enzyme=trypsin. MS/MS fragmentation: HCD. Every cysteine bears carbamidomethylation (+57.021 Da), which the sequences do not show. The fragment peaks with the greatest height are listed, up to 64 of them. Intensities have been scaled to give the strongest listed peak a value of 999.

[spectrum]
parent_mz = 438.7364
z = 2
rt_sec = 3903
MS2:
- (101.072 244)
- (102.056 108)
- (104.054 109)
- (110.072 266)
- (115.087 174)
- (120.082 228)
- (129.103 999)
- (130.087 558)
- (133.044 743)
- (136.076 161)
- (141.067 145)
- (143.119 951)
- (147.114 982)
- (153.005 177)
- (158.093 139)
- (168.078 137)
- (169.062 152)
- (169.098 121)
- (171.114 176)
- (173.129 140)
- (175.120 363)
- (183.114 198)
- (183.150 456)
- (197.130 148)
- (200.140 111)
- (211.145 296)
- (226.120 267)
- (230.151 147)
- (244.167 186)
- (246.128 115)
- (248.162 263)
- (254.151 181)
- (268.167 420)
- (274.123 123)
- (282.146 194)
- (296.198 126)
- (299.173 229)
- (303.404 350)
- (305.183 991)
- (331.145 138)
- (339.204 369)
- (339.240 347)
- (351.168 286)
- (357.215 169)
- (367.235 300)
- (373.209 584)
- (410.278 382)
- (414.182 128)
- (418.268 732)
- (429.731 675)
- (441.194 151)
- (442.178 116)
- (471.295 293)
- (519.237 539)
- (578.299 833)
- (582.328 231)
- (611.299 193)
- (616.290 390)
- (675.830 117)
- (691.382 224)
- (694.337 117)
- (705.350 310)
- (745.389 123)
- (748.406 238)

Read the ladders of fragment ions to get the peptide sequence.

Precursor m/z 438.7364 at 2+ works out to 875.458 Da neutral mass.

Reading from the C-terminal end, the y series starts at water plus a proton (19.018):
y1 147.114: +128.096 = K
y2 248.162: +101.048 = T
y3 305.183: +57.021 = G
y4 418.268: +113.085 = L/I
y5 578.299: +160.031 = C(+57.02)
y6 691.382: +113.083 = L/I
y7 748.406: +57.024 = G
Delta mass, final y ion to intact peptide (MH+): 128.06 = Q

With a calculated mass of 875.453 Da, QGLCLGTK is the matched peptide. Telling L from I takes more than these masses.

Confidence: almost certain, 99%
Matched peaks: y1+ = 147.114, y2+ = 248.162, y3+ = 305.183, y4+ = 418.268, y5+ = 578.299, y6+ = 691.382, y7+ = 748.406, b3+ = 299.173, y1-H2O+ = 129.103, y1-NH3+ = 130.087, y2-H2O+ = 230.151, b2-H2O+ = 168.078, b2-NH3+ = 169.062, b3-NH3+ = 282.146, b4-H2O+ = 441.194, b4-NH3+ = 442.178, b6-H2O+ = 611.299, a1+ = 101.072, a2+ = 158.093, prec-H2O++ = 429.731, internal-GLC = 331.145, C(cam) immonium = 133.044